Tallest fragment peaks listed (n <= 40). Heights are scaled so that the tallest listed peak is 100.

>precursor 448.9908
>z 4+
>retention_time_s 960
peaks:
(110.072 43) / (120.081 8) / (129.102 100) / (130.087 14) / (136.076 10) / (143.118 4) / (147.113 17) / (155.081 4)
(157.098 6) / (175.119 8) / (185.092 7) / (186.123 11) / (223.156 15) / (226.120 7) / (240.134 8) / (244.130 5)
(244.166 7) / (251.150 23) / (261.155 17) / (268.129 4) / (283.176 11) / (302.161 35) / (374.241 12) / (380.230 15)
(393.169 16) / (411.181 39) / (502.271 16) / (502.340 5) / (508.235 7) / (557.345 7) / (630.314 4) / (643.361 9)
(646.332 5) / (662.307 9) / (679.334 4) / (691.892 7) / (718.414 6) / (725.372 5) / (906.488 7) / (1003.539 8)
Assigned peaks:
m/z 147.113: y1
m/z 261.155: y2
m/z 374.241: y3
m/z 502.340: y4
m/z 718.414: y6
m/z 906.488: y8
m/z 1003.539: y9
m/z 502.271: y9^2+
m/z 643.361: y12^2+
m/z 691.892: y13^2+
m/z 251.150: b2
m/z 411.181: b3
m/z 508.235: b4
m/z 662.307: b6
m/z 129.102: y1-18
m/z 130.087: y1-17
m/z 244.130: y2-17
m/z 393.169: b3-18
m/z 223.156: a2
m/z 155.081: int(PG)
m/z 157.098: int(PS-28)
m/z 185.092: int(PS)
m/z 186.123: int(GK)
m/z 283.176: int(PGK)
m/z 380.230: int(PPGK)
m/z 630.314: int(PSTSEK)
m/z 110.072: imm H
Top candidate: HLC(+57.02)PPGKPSTSEKINK
Probability correct: 99%
PTMs: carbamidomethylation on C3; Molecular formula: C77H129N23O24S; Precursor error: +2.2 ppm; Order not shown by the fragments: H1-L2, P5-G6, S9-T10, S11-E12

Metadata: Dissociation method: HCD. The sample consists of synthetic peptides.